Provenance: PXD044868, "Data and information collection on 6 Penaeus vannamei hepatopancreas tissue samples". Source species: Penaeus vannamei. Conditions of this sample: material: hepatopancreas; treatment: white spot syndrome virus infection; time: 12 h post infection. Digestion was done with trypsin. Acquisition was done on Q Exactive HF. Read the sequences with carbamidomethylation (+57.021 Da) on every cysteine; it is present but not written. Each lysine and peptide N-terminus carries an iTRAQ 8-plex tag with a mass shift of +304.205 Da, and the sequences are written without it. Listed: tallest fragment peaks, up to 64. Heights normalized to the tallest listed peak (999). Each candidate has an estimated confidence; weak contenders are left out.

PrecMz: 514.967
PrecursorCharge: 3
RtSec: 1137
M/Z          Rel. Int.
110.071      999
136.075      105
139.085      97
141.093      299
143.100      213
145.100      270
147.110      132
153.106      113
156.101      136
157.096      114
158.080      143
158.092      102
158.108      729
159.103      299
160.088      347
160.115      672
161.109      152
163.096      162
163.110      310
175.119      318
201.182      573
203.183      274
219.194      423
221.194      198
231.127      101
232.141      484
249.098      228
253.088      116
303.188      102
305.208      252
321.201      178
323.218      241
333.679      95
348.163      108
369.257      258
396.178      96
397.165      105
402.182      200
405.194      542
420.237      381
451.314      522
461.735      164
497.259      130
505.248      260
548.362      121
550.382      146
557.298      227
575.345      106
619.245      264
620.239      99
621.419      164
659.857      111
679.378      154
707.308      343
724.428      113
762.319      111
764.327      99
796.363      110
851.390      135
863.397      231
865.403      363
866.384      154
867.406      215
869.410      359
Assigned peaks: 451.31 = y1+, 550.38 = y2+, 621.42 = y3+, 420.24 = b1+, 557.30 = b2+, 405.19 = b4++, 461.74 = b5++, 497.26 = b6++, 110.07 = immonium H, 305.21 = intact tag
Shortlist:
* DHHDLAVK (confidence 0.99)
Elemental formula: C54[13C]14H111N19[15N]2O19
Monoisotopic mass: 1541.8775 Da
Explained intensity: 23%
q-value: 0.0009
Protein match: Putative transport and Golgi organization protein 1 isoform X3 (C7M84_009112, A0A3R7MY47)
Location: 92-99
Organism: Penaeus vannamei
Neutral mass: 1541.879 Da
Order taken from the database: H3-D4